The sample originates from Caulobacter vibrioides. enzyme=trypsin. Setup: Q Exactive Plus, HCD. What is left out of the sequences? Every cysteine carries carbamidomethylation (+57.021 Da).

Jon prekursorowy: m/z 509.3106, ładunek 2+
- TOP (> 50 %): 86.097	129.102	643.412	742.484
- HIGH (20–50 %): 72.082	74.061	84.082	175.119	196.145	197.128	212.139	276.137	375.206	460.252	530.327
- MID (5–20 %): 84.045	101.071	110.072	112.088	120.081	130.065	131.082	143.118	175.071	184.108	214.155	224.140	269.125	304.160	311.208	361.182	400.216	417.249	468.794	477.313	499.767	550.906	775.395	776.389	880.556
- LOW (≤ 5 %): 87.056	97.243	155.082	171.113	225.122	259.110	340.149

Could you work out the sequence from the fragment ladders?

The precursor m/z of 509.3106 at charge 2+ translates to a neutral mass of 1016.607 Da.

In the y series, reading runs from the C-terminus and begins at water plus a proton (19.018):
y1 175.119: +156.101 = R
y2 304.160: +129.041 = E
y3 417.249: +113.089 = L/I
y4 530.327: +113.078 = L/I
y5 643.412: +113.085 = L/I
y6 742.484: +99.072 = V
What remains between the final y ion and the whole peptide (MH+)? 275.13 = maybe F + Q, or K + M(+15.99); order not shown

b ladder, starting at 1.007 for a proton, read from the N-terminus:
b2 276.137: +275.130 = maybe F + Q, or K + M(+15.99); order not shown
b3 375.206: +99.069 = V

That gives <275.130>VLLLER; these steps do not settle the rest. Each L may be isoleucine.

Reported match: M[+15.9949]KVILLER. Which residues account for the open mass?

- M[+15.9949]K: calculated 275.130, observed 275.130
Whole peptide: calculated 1016.605 Da, measured 1016.607.

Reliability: high, 99%
Assignments: 175.119: y1 | 304.160: y2 | 417.249: y3 | 530.327: y4 | 643.412: y5 | 742.484: y6 | 276.137: b2 | 375.206: b3 | 400.216: y3-NH3 | 212.139: b2-CH4SO | 259.110: b2-NH3 | 311.208: b3-CH4SO | 477.313: p-CH4SO 2+ | 72.082: immonium V | 84.045: immonium E-H2O | 84.082: immonium K-NH3 | 86.097: immonium L/I | 112.088: immonium R-NH3